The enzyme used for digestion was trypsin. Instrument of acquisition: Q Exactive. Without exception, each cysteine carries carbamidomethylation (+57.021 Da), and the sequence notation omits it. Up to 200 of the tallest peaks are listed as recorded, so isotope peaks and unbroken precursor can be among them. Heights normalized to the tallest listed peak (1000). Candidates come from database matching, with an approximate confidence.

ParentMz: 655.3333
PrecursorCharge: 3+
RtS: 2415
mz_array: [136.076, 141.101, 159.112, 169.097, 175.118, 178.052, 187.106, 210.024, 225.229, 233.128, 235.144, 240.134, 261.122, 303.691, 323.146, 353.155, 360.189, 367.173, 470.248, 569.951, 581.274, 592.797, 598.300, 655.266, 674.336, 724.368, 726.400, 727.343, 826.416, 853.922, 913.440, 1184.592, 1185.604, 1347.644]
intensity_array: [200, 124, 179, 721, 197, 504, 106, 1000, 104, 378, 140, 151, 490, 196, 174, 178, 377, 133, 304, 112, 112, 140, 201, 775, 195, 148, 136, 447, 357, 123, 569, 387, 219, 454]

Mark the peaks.
175.118 y1 +R, 470.248 y4 +GTH, 598.300 y5 +Q, 727.343 y6 +E, 826.416 y7 +V, 913.440 y8 +S, 1184.592 y11 +GTL, 592.797 y11²⁺, 1347.644 y12 +Y, 674.336 y12²⁺, 853.922 y15²⁺ +PYV, 187.106 b2 +VS, 581.274 y5-NH3, 169.097 b2-H2O, 240.134 b3-H2O, 159.112 a2, 233.128 int PY-CO, 261.122 int PY, 360.189 int PYV, 136.076 imm(Y), 1185.604 y11 isotope

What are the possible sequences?
VSAPYVYGTLSVEQGTHR
Reliability: very strong
Alternative assignments: none found

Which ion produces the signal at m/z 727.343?
The peak at m/z 727.343 is y6: the last 6 residues (EQGTHR), charge 1+.

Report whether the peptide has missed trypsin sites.
No.

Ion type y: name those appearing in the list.
y1, y4, y5, y6, y7, y8, y11, y12 and y15.